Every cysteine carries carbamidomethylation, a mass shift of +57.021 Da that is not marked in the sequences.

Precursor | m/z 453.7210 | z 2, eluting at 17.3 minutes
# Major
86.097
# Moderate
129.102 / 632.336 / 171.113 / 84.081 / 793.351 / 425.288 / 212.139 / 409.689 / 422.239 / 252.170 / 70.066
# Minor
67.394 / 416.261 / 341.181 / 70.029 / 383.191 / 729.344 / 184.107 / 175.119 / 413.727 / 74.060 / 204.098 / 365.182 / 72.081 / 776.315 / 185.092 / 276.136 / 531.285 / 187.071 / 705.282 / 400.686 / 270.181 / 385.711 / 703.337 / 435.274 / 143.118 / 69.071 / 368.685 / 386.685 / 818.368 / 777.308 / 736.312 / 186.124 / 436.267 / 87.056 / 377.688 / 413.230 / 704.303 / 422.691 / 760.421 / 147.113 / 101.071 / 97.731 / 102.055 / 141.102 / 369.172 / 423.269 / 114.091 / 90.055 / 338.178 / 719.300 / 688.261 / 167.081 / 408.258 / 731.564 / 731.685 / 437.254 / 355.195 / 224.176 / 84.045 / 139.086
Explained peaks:
| m/z | ion |
|---|---|
| 86.097 | imm. L/I |
| 171.113 | b2+ |
| 84.081 | imm. K-NH3 |
| 793.351 | y7+ |
| 204.098 | y2+ |
| 187.071 | y2-NH3+ |
| 400.686 | b7-NH3++ |
| 703.337 | b6+ |
| 143.118 | a2+ |
| 87.056 | imm. N |
| 101.071 | imm. Q |
| 102.055 | imm. E |
| 90.055 | y1+ |
| 719.300 | y6-NH3+ |
| 84.045 | imm. E-H2O |
Rank 1: IGKEM(+15.99)QNA
Assignment confidence: 0.95
PTMs: oxidation on M5
Molecular formula: C36H63N11O14S
Bonds covered: 4 of 7
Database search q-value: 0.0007
Neutral mass: 905.427 Da

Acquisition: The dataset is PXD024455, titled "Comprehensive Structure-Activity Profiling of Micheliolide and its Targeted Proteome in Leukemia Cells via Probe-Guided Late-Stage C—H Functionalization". Derived from Homo sapiens. Sample conditions: strain: M9-ENL1; material: cell lysate; extract: neutravidin pull-down with biotinylated micheliolide probe. Cleavage enzyme: trypsin. Instrument: Q Exactive Plus, HCD.